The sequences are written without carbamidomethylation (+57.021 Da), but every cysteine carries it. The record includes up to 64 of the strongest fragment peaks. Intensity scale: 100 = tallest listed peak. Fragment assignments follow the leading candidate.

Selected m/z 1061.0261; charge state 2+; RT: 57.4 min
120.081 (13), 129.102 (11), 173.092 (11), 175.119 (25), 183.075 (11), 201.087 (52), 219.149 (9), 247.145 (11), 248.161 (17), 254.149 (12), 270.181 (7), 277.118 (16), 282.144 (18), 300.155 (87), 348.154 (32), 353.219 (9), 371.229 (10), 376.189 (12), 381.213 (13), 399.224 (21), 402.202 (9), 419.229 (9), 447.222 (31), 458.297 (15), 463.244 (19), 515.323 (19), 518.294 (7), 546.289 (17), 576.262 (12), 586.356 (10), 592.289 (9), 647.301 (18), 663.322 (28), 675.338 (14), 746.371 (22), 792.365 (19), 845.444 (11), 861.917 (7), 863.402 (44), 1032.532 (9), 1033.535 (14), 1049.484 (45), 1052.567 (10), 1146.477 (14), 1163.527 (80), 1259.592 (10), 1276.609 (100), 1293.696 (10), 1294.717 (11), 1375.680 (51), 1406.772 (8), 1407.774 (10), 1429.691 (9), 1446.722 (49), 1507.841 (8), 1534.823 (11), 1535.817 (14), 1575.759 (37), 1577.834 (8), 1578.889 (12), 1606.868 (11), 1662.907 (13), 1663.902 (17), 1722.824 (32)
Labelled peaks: {"y10": 1276.609, "b3": 300.155, "y9": 1163.527, "b2": 201.087, "y11": 1375.680, "y12": 1446.722, "y8": 1049.484, "y7": 863.402, "y13": 1575.759, "internal-FEA": 348.154, "y14": 1722.824, "internal-VFEA": 447.222, "y5": 663.322, "y1": 175.119, "b7": 746.371, "b4": 399.224, "y6": 792.365, "y3": 463.244, "b3-H2O": 282.144, "b5": 546.289, "internal-FE": 277.118, "b6": 675.338, "imm F": 120.081, "b4-H2O": 381.213, "internal-VFE": 376.189, "internal-VF": 247.145, "b2-H2O": 183.075, "a2": 173.092, "b8": 845.444, "y10-NH3": 1259.592, "a4": 371.229, "y4": 592.289, "y12-NH3": 1429.691, "internal-VF-CO": 219.149, "y14++": 861.917, "a5": 518.294, "internal-AVV": 270.181}
Best candidate: EAVVFEAVLNWAEAECKR, 99%
Modifications: only the fixed ones
Chemical formula: C94H145N25O29S
Precursor mass error: +0.7 ppm
Cleavages seen: 15 of 17
Neutral mass: 2120.038 Da
Residues whose order the peaks leave open: E1-A2, C16-K17

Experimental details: Sample conditions: run type: standard. Method used for fragmentation: HCD. The sample consists of synthetic peptides.